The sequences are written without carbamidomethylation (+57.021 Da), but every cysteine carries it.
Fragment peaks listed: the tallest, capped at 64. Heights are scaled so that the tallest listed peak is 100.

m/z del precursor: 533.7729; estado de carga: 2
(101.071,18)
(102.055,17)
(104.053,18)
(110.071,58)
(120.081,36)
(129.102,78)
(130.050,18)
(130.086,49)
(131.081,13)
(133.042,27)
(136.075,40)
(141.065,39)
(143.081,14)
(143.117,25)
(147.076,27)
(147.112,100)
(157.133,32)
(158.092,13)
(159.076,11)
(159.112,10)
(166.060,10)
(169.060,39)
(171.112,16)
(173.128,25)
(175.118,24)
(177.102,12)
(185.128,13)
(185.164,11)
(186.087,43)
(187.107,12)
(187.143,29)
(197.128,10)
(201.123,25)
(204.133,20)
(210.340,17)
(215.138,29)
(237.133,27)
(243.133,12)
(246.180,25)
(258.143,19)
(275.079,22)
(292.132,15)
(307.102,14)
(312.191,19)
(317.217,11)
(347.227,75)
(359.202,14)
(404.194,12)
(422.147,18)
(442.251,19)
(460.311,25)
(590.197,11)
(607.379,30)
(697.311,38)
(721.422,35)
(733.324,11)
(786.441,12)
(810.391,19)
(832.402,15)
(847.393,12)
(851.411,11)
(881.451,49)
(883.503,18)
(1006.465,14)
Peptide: ANCNFITVK
Reliability: 0.99
Elemental formula: C46H75N13O14S
Calculated mass: 1065.5277 Da
Precursor error: +3.3 ppm
Intensity explained: 41%
Bonds covered: 7 of 8
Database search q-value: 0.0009
From protein: Chymotrypsin-C-like (LOC116305895, A0A6P8J215)
Neutral mass: 1065.531 Da
Marked peaks:
mz,ion
120.081,F immonium
129.102,y1-H2O+
130.086,y1-NH3+
133.042,C(cam) immonium
147.112,y1+
158.092,a2+
169.060,b2-NH3+
186.087,b2+
246.180,y2+
347.227,y3+
422.147,int. CNF
460.311,y4+
590.197,b5-NH3+
607.379,y5+
721.422,y6+
881.451,y7+

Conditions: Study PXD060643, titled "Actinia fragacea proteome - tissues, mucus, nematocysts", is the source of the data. The sample was prepared from Actinia fragacea. Sample conditions: extract: SDT buffer protein extract, trypsin digest. Digestion protease: trypsin. Acquisition was done on Q Exactive HF.